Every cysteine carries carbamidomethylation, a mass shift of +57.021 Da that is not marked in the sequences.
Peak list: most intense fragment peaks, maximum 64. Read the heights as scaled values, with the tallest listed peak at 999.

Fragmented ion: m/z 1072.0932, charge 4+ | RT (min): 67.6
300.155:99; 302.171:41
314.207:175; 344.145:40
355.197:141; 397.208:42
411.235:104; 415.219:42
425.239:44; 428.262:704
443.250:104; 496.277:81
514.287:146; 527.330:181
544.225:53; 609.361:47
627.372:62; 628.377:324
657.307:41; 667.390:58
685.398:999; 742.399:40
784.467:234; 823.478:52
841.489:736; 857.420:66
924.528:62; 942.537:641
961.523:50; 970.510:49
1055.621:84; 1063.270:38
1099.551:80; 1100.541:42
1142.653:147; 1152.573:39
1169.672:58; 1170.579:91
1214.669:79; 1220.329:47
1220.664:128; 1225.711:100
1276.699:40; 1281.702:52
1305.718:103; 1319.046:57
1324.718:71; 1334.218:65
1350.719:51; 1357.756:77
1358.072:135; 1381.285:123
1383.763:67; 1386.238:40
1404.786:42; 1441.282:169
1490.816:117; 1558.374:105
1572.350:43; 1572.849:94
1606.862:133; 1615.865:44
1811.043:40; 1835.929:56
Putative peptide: TLVEALDDLEAPEKPVDLPLRIPIQDVYSITGVGTVPVGR, probability 99%
PTMs: none; Calculated mass: 4284.3257 Da; Precursor error: +4.2 ppm; Matched intensity: 90%; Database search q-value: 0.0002; Protein's organism: Methanothermobacter thermautotrophicus; Residues whose order the peaks leave open: T1-V3, P12-K14, P15-D17, L18-I22, P23-Q25, V38-R40
Identified fragments: 300.16 int. VEA, 302.17 int. SIT, 314.21 b3, 344.15 int. LDD, 355.20 int. PEK, 411.24 y4-NH3, 425.24 b4-H2O, 428.26 y4, 443.25 b4, 496.28 b5-H2O, 514.29 b5, 527.33 y5, 609.36 b6-H2O, 627.37 b6, 628.38 y6, 667.39 y7-H2O, 685.40 y7, 742.40 b7, 784.47 y8, 823.48 y9-H2O, 841.49 y9, 857.42 b8, 924.53 y10-H2O, 942.54 y10, 970.51 b9, 1055.62 y11, 1099.55 b10, 1142.65 y12, 1152.57 b11-H2O, 1170.58 b11, 1214.67 b22²⁺, 1220.33 y34³⁺, 1220.66 y34³⁺ iso1, 1225.71 y23²⁺, 1281.70 y36³⁺, 1305.72 y13, 1319.05 b37³⁺, 1324.72 y37³⁺, 1381.29 y26²⁺, 1383.76 b25²⁺, 1404.79 y14, 1441.28 b26²⁺, 1490.82 b27²⁺, 1558.37 y29²⁺, 1572.35 b28²⁺, 1572.85 b28²⁺ iso1, 1606.86 b29-H2O²⁺, 1615.87 b29²⁺, 1835.93 b17

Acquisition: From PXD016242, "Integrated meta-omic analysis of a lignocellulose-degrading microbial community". Sample conditions: organism: SEM1b microbial consortium (Ruminiclostridium thermocellum, Coprothermobacter proteolyticus, Methanothermobacter thermautotrophicus and others); material: cells from culture; medium: spruce cellulose medium; time: 23 h. Digest: trypsin. Instrument: Q Exactive, HCD.